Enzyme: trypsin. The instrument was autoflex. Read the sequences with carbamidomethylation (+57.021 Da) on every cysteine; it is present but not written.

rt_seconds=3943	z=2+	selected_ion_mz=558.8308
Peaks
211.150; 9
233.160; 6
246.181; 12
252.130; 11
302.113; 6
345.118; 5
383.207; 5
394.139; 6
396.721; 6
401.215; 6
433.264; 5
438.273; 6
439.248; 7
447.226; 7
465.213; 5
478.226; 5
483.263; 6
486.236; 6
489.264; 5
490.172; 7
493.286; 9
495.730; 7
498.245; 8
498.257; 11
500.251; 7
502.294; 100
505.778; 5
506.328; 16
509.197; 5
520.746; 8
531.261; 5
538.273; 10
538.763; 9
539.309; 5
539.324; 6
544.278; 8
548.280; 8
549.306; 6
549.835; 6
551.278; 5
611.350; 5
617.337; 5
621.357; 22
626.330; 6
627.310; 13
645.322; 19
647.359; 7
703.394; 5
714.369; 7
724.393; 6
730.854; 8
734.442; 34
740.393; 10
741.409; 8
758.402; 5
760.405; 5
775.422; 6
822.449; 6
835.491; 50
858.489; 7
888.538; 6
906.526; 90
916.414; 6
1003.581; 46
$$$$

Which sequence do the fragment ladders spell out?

The precursor, m/z 558.8308 with charge state 2+, has neutral mass 1115.647 Da.

y-ion series, C-terminus onward, starting at 19.018 (water plus a proton):
y2 246.181: +227.163 = a gap, perhaps K + V
y4 506.328: +260.147 = a gap, perhaps F + L/I
y5 621.357: +115.029 = D
y6 734.442: +113.085 = L/I
y7 835.491: +101.049 = T
y8 906.526: +71.035 = A
y9 1003.581: +97.055 = P
MH+ minus the last y ion: 113.07 = L/I

The steps fix LPATLD[gap 260.147][gap 227.163], where a mass stands for residues that they leave open. I and L are not distinguished.

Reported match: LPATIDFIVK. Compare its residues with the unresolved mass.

Gap 260.147 -> FI (260.152)
Gap 227.163 -> VK (227.163)
Total: 1115.659 Da calculated, 1115.647 Da from the precursor.

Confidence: high, 99%
Fragment matches: [(246.181, "y2"), (493.286, "y9-H2O^2+"), (498.257, "internal PATID"), (502.294, "y9^2+"), (506.328, "y4"), (549.835, "p-H2O^2+"), (621.357, "y5"), (645.322, "internal PATIDF"), (734.442, "y6"), (740.393, "b7-H2O"), (758.402, "b7"), (835.491, "y7"), (906.526, "y8"), (1003.581, "y9")]